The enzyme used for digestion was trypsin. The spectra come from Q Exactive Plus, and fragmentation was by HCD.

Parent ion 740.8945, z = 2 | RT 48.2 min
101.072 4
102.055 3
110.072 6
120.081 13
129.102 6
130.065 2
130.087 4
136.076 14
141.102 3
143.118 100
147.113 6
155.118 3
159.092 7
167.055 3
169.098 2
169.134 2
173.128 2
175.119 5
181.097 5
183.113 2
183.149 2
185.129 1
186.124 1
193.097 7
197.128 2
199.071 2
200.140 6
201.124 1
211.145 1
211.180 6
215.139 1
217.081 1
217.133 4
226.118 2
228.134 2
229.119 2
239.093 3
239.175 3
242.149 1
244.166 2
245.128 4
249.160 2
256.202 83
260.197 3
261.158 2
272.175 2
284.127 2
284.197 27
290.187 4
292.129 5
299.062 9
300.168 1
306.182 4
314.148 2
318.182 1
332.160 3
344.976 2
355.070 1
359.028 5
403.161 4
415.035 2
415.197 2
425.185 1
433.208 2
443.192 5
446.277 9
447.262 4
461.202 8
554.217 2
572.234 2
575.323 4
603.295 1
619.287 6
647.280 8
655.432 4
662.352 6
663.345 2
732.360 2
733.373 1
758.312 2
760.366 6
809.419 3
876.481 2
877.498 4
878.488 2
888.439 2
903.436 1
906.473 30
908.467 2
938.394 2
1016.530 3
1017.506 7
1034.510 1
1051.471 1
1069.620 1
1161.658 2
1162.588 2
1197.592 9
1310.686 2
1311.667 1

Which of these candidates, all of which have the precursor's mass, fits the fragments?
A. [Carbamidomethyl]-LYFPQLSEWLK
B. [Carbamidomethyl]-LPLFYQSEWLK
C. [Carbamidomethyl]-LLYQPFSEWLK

[Carbamidomethyl]-LLYQPFSEWLK, choice C. Matched b and y ions stand at 7 for A, 7 for B and 11 for C.

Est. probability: 0.85
Fragment ions: 101.072: imm(Q); 102.055: imm(E); 120.081: imm(F); 129.102: y1-H2O; 130.087: y1-NH3; 136.076: imm(Y); 143.118: a1; 147.113: y1; 159.092: imm(W); 199.071: internal SE-H2O; 217.081: internal SE; 217.133: internal PF-CO; 226.118: internal QP; 245.128: internal PF; 256.202: a2; 260.197: y2; 272.175: internal WL-CO; 284.197: b2; 292.129: internal YQ; 300.168: internal WL; 314.148: internal PFS-H2O; 332.160: internal PFS; 403.161: internal SEW; 446.277: y3; 447.262: b3; 461.202: internal PFSE; 575.323: b4; 647.280: internal PFSEW; 662.352: y5; 760.366: internal PFSEWL; 809.419: y6; 906.473: b7; 1016.530: y8-H2O; 1017.506: b8-H2O; 1197.592: y9; 1310.686: y10